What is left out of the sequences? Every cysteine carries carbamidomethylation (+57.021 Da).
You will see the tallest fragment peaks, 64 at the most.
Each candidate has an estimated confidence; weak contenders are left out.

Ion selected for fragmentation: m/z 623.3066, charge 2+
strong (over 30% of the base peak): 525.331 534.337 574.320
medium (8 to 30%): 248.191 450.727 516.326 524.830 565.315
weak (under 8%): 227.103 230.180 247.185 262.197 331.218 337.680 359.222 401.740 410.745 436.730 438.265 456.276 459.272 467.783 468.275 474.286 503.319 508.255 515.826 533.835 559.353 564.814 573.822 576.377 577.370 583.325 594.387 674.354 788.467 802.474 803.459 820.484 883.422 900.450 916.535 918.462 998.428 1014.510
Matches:
  R(+6)VS(ph)R(+6)T(ph)PEPK(+4) [0.99]
Modifications: a heavy SILAC label on R1, phosphorylation on S3, a heavy SILAC label on R4, phosphorylation on T5 and a SILAC label on K9 | Molecular formula: C33[13C]12H78[2H]4N16O20P2 | Bond coverage: 3 of 8 | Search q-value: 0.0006 | Protein match: Serine/arginine repetitive matrix protein 1 (SRRM1, Q8IYB3) | Location: 723-731 | Protein's organism: Homo sapiens | Measured neutral mass: 1244.599 Da
Marked peaks: 574.320 precursor-H3PO4^2+ | 248.191 y2 | 450.727 b7-H3PO4^2+ | 674.354 b5-H3PO4 | 474.286 y4 | 230.180 y2-H2O | 900.450 b7-H3PO4 | 998.428 b7 | 262.197 b2 | 331.218 b3-H3PO4 | 337.680 b5-H3PO4^2+ | 359.222 y3-H2O | 456.276 y4-H2O

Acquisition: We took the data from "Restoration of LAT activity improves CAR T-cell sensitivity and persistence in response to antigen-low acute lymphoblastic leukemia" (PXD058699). Origin (species): Homo sapiens. The sample was digested using trypsin. Tandem mass spectra were obtained on Q Exactive HF-X by means of HCD fragmentation.